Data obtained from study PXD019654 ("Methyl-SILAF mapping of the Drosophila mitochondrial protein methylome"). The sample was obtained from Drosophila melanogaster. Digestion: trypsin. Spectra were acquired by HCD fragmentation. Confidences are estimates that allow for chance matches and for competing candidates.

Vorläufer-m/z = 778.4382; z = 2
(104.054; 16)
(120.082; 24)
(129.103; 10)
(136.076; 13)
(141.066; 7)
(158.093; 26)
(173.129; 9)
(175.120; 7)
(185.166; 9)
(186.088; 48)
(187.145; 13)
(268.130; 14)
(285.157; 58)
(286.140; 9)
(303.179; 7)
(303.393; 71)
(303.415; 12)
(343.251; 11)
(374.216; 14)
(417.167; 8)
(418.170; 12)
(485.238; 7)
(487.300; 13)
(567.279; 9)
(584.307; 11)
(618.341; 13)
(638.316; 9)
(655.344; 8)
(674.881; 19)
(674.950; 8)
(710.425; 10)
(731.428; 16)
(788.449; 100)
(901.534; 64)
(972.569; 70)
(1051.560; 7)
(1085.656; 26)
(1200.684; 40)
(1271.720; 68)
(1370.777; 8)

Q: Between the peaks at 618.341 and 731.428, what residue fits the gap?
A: For a gap of 113.087, the match is leucine or isoleucine (L/I), with residue mass 113.084.

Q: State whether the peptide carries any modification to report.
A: No, there is none to report.

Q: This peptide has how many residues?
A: Length: 16 residues.

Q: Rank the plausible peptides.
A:
- NAVADLAIGLMIAAGR [confident, 99%]

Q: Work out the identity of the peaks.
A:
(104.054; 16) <M immonium>
(120.082; 24) <?>
(129.103; 10) <?>
(136.076; 13) <?>
(141.066; 7) <?>
(158.093; 26) <a2>
(173.129; 9) <?>
(175.120; 7) <y1>
(185.166; 9) <?>
(186.088; 48) <b2>
(187.145; 13) <?>
(268.130; 14) <b3-NH3>
(285.157; 58) <b3>
(286.140; 9) <int. VAD>
(303.179; 7) <y3>
(303.393; 71) <?>
(303.415; 12) <?>
(343.251; 11) <?>
(374.216; 14) <y4>
(417.167; 8) <?>
(418.170; 12) <?>
(485.238; 7) <?>
(487.300; 13) <y5>
(567.279; 9) <b6-NH3>
(584.307; 11) <b6>
(618.341; 13) <y6>
(638.316; 9) <b7-NH3>
(655.344; 8) <b7>
(674.881; 19) <?>
(674.950; 8) <?>
(710.425; 10) <?>
(731.428; 16) <y7>
(788.449; 100) <y8>
(901.534; 64) <y9>
(972.569; 70) <y10>
(1051.560; 7) <b11-H2O>
(1085.656; 26) <y11>
(1200.684; 40) <y12>
(1271.720; 68) <y13>
(1370.777; 8) <y14>

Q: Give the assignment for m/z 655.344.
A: m/z 655.344 is labelled b7, which refers to the first 7 residues (NAVADLA), charge 1+.